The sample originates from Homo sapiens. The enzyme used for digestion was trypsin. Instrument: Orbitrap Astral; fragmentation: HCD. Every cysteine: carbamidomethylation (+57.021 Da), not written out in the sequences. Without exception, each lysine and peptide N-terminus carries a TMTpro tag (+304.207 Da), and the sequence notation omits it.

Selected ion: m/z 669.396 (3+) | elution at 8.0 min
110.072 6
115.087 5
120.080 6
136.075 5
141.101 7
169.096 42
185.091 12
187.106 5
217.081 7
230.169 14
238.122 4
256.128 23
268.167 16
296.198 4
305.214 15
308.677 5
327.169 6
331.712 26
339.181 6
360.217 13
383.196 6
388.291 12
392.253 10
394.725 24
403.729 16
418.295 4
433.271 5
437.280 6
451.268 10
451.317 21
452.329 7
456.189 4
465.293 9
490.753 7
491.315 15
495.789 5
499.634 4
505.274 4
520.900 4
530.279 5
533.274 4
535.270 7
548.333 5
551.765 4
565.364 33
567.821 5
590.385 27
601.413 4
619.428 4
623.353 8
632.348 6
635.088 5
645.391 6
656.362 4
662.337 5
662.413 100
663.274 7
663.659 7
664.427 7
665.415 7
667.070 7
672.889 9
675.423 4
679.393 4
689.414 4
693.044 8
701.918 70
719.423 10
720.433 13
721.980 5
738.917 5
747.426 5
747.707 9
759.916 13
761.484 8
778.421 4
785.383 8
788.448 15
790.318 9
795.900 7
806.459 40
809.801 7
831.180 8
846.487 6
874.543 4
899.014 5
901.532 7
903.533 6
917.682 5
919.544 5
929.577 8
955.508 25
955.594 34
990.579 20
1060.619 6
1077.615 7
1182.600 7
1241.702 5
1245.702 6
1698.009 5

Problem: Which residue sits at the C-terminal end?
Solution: Lysine, symbol K.

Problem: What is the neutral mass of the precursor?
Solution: By the relation M = (m/z − 1.00728) × 3, M is 2005.166 Da.

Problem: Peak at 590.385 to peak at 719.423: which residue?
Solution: That is a gap of 129.038, so it matches glutamate (E) (residue mass 129.043).

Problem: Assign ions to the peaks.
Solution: 451.317 -> y1 | 565.364 -> y2 | 662.413 -> y3 | 331.712 -> y3++ | 761.484 -> y4 | 929.577 -> y6 | 465.293 -> y6++ | 491.315 -> b2 | 590.385 -> b3 | 719.423 -> b4 | 806.459 -> b5 | 919.544 -> b6 | 990.579 -> b7 | 1077.615 -> b8 | 1245.702 -> b10 | 548.333 -> y2-NH3 | 645.391 -> y3-NH3 | 788.448 -> b5-H2O | 901.532 -> b6-H2O | 256.128 -> int ASP | 268.167 -> int PAV | 327.169 -> int ASPA | 305.214 -> cleaved tag

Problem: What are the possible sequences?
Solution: SVVESIASPAVPNK, 99%

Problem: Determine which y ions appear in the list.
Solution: y1, y2, y3, y4 and y6.

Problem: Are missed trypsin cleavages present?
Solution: No.

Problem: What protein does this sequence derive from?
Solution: Serine/threonine-protein kinase PAK 3 (PAK3, O75914), residues 220 to 233.

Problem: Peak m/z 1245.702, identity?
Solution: Ion b10 is the peak at m/z 1245.702: the first 10 residues (SVVESIASPA), charge 1+.